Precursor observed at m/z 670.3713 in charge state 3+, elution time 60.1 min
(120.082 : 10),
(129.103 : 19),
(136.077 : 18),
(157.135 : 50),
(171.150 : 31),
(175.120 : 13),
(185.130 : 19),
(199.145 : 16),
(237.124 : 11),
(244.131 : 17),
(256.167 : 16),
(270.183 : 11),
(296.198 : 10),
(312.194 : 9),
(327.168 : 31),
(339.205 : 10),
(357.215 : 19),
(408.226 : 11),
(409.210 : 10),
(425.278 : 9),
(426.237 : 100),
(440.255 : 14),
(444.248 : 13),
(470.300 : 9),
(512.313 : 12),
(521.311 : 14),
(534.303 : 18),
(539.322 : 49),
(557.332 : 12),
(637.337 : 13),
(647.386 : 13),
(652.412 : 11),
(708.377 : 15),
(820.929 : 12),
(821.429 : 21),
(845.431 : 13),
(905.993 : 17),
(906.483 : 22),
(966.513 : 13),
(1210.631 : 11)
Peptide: VVGIGSGTKMLTSMLSGSKR, 90%
Mods: none; Bonds covered: 8 of 19; Species: Homo sapiens; Residues whose order the peaks leave open: G5-K9, M10-L11, T12-M14, S16-K19
Identified fragments:
(120.082 : 10) "none",
(129.103 : 19) "none",
(136.077 : 18) "none",
(157.135 : 50) "none",
(171.150 : 31) "a2",
(175.120 : 13) "y1",
(185.130 : 19) "none",
(199.145 : 16) "b2",
(237.124 : 11) "none",
(244.131 : 17) "none",
(256.167 : 16) "b3",
(270.183 : 11) "internal-VGI",
(296.198 : 10) "none",
(312.194 : 9) "none",
(327.168 : 31) "none",
(339.205 : 10) "none",
(357.215 : 19) "none",
(408.226 : 11) "none",
(409.210 : 10) "none",
(425.278 : 9) "none",
(426.237 : 100) "none",
(440.255 : 14) "none",
(444.248 : 13) "none",
(470.300 : 9) "none",
(512.313 : 12) "none",
(521.311 : 14) "none",
(534.303 : 18) "y5",
(539.322 : 49) "none",
(557.332 : 12) "none",
(637.337 : 13) "none",
(647.386 : 13) "y6",
(652.412 : 11) "none",
(708.377 : 15) "none",
(820.929 : 12) "y16²⁺",
(821.429 : 21) "y16²⁺ isotope",
(845.431 : 13) "b18-NH3²⁺",
(905.993 : 17) "y18²⁺",
(906.483 : 22) "none",
(966.513 : 13) "y9",
(1210.631 : 11) "y11"

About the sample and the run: Sample: Homo sapiens. MS/MS fragmentation: HCD.